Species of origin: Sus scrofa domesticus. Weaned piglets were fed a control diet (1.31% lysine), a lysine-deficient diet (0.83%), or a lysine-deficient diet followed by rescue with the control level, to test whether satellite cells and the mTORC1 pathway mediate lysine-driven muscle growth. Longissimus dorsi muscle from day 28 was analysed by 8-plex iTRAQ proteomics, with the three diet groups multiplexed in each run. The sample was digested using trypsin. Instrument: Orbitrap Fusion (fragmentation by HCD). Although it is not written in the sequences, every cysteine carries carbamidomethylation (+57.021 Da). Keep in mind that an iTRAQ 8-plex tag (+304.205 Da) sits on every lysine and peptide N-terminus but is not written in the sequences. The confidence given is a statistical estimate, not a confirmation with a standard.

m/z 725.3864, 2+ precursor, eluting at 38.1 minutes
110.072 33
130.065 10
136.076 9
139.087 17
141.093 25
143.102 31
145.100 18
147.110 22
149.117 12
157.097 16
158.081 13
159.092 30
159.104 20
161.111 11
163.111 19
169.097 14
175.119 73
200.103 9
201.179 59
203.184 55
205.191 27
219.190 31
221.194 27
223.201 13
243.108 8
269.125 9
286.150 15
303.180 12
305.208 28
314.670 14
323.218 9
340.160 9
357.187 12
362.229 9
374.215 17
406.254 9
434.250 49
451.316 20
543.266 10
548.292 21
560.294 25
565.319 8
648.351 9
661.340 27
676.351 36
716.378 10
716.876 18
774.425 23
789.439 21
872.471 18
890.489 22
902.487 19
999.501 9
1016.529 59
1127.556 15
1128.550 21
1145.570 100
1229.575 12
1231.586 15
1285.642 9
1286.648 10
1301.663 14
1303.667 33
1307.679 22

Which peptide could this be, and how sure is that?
{"ENQLTWAQR": "99%"}

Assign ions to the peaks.
175.119 (y1), 1016.529 (y8), 434.250 (b1), 676.351 (b3), 159.092 (imm W), 661.340 (y5), 560.294 (y4), 774.425 (y6), 890.489 (b5), 548.292 (b2), 789.439 (b4), 902.487 (y7), 716.876 (precursor-NH3^2), 872.471 (b5-H2O), 374.215 (y3), 286.150 (y2-NH3), 303.180 (y2), 357.187 (y3-NH3), 716.378 (precursor-H2O^2), 543.266 (y4-NH3), 999.501 (y8-NH3), 406.254 (a1)

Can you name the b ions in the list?
b1, b2, b3, b4 and b5.

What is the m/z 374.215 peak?
That peak, m/z 374.215, is y3: the last 3 residues (AQR), charge 1+.

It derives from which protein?
maleylacetoacetate isomerase (GSTZ1, A0A8D1MYG3), residues 156 to 164.